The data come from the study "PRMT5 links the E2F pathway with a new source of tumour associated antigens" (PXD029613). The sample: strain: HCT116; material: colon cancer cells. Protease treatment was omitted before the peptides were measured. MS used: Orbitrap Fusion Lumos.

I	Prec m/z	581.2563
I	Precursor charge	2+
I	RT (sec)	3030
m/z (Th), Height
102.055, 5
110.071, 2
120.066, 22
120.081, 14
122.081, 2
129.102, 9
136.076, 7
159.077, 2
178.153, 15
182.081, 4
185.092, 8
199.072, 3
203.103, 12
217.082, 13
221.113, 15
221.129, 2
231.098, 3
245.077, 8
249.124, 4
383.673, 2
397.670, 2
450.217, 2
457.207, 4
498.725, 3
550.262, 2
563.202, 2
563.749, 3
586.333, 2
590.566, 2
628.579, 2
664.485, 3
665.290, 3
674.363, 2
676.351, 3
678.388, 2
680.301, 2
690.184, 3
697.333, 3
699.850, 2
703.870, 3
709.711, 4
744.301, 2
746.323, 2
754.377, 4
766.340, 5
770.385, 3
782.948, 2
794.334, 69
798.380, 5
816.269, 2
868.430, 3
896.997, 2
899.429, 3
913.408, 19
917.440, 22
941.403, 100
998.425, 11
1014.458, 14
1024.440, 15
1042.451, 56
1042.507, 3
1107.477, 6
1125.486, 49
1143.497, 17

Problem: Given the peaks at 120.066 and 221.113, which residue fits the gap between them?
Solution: They sit 101.047 apart, and that matches threonine (T) (residue mass 101.048).

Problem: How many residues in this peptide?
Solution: A total of 9 residues.

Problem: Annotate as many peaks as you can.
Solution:
y1	120.066
y2	221.113
y6	754.377
y7	917.440
b2	245.077
b5	665.290
b6	794.334
b6²⁺	397.670
b7	941.403
b8	1042.451
y1-H2O	102.055
y2-H2O	203.103
y7-H2O	899.429
y7-H2O²⁺	450.217
b8-H2O	1024.440
a2	217.082
a6	766.340
a7	913.408
a8	1014.458
int(FT-CO)	221.129
int(TE)	231.098
int(FT)	249.124
int(EYRT)	550.262
F immonium	120.081
Y immonium	136.076

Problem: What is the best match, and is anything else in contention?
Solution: {"DEYRTEFTT": "99%"}

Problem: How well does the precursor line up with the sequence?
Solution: The calculated m/z comes out at 581.2566, for an error of -0.5 ppm.

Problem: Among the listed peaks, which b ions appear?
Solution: b2, b5, b6, b7 and b8.

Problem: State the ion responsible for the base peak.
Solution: The identity of the m/z 941.403 peak is b7: the first 7 residues (DEYRTEF), charge 1+.